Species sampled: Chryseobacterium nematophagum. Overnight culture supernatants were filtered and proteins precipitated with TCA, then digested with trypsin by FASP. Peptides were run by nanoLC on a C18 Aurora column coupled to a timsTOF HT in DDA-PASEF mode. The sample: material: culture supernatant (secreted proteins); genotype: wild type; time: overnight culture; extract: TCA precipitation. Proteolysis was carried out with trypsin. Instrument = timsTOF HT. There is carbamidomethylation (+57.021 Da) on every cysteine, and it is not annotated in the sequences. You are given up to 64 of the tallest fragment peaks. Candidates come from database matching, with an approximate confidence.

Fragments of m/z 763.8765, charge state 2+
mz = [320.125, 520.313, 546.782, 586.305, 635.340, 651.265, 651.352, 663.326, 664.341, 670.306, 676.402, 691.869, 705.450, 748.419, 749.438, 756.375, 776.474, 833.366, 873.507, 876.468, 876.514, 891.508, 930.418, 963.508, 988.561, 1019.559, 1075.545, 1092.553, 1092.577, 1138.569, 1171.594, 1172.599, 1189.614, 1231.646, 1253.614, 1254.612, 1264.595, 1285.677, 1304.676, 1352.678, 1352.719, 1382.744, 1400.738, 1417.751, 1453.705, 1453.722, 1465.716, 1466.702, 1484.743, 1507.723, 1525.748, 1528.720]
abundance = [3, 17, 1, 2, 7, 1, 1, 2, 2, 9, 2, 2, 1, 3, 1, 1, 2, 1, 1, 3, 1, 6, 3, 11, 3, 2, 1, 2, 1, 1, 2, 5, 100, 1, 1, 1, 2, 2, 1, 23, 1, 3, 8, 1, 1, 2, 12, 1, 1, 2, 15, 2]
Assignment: SSYPQ(deam)SQIDPYIK, probability 0.50; alternatively SSYPQ(deam)SQLDPYIK, probability 0.50
The I/L forms fit the peaks equally well.
Neutral mass: 1525.738 Da
Ion assignments (best match): 1189.614 y10, 1352.678 y11, 520.313 y4, 963.508 y8, 670.306 internal PQ(deam)SQID, 635.340 y5, 1172.599 y10-NH3, 748.419 y6, 320.125 b3-H2O, 876.468 y7, 586.305 y10-H2O++, 1092.553 y9, 1171.594 y10-H2O, 546.782 y9++, 651.265 b6, 1075.545 y9-NH3